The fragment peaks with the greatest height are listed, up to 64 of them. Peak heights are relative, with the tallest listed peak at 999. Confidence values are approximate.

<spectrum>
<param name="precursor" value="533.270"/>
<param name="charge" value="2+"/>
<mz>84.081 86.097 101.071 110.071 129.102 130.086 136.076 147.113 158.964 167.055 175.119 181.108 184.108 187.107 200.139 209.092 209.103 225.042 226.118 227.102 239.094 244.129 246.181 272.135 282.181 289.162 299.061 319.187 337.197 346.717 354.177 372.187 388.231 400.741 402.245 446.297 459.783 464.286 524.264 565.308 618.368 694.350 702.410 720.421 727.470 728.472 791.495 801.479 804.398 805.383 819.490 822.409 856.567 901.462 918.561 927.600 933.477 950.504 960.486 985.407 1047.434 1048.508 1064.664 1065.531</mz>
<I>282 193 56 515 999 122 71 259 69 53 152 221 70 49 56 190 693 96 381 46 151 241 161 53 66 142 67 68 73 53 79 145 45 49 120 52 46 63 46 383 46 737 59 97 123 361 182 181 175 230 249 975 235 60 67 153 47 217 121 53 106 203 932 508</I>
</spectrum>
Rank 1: DKQEYINR 99%
Modified residues: none | Share of listed intensity explained: 41% | Cleavages seen: 7 of 7 | Protein: Putative membrane protein (NCAV_0243, A0A2K5AP76) | Protein positions: 115-122 | Residues the ladder does not order: none
Peak assignments: 84.081: imm(K-NH3); 86.097: imm(L/I); 101.071: imm(Q); 136.076: imm(Y); 175.119: y1; 226.118: b2-H2O; 227.102: b2-NH3; 244.129: b2; 272.135: y2-NH3; 289.162: y2; 354.177: b3-H2O; 372.187: b3; 402.245: y3; 524.264: prec-H2O++; 565.308: y4; 694.350: y5; 804.398: y6-H2O; 805.383: y6-NH3; 822.409: y6; 933.477: y7-NH3; 950.504: y7; 1065.531: prec

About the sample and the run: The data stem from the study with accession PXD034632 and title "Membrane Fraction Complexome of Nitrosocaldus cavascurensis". The sample originates from Candidatus Nitrosocaldus cavascurensis. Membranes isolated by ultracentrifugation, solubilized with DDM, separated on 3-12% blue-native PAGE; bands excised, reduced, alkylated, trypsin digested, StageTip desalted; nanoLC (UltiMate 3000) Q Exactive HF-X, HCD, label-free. The sample: material: cell membrane fraction; medium: freshwater medium with 1 mM ammonium chloride and 1 mM pyruvate; setting: bioreactor batch culture at 68 °C, pH 7.0; extract: n-dodecyl-beta-D-maltoside solubilized membrane proteins, blue-native PAGE gel bands. The enzyme used for digestion was trypsin. Fragments with a clear isotope pattern were recalculated as singly charged ions.